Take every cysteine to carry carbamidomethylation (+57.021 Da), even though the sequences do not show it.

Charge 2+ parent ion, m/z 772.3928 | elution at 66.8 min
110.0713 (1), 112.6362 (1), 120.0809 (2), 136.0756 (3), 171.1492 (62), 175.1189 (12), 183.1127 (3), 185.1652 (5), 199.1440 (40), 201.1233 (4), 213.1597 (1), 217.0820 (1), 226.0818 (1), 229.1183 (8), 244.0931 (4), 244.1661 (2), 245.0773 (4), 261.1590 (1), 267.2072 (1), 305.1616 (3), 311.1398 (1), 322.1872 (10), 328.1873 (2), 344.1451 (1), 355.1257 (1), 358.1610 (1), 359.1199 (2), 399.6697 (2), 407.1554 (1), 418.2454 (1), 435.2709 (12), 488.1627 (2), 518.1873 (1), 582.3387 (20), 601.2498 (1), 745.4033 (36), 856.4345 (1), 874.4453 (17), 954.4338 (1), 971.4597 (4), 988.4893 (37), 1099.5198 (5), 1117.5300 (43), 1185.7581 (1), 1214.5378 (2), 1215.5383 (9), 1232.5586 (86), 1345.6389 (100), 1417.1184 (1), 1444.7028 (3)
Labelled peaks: 120.0809 (Imm-F), 136.0756 (Imm-Y), 171.1492 (a2), 175.1189 (y1), 185.1652 (int. VL-CO), 199.1440 (b2), 201.1233 (int. LD-CO), 213.1597 (int. VL), 217.0820 (int. DE-CO), 226.0818 (int. EN-H2O), 229.1183 (int. LD), 244.0931 (int. EN), 245.0773 (int. DE), 261.1590 (int. FL), 305.1616 (y2-NH3), 311.1398 (int. YF), 322.1872 (y2), 328.1873 (int. VLD), 358.1610 (int. LDE), 359.1199 (int. DEN), 407.1554 (int. NEY), 418.2454 (y3-NH3), 435.2709 (y3), 488.1627 (int. DENE), 582.3387 (y4), 745.4033 (y5), 856.4345 (y6-H2O), 874.4453 (y6), 971.4597 (y7-NH3), 988.4893 (y7), 1099.5198 (y8-H2O), 1117.5300 (y8), 1214.5378 (y9-H2O), 1215.5383 (y9-NH3), 1232.5586 (y9), 1345.6389 (y10), 1444.7028 (y11)
Top hit: VVLDENEYFLFR [very strong, 99%]
PTMs: none | Bonds covered: 11 of 11 | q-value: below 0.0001 | Protein's organism: Schistosoma mansoni | Neutral mass: 1542.771 Da

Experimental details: The origin of the sample is Schistosoma mansoni. Sample conditions: material: esophageal fragment; time: adult, 45 days after mouse infection. Protease: trypsin.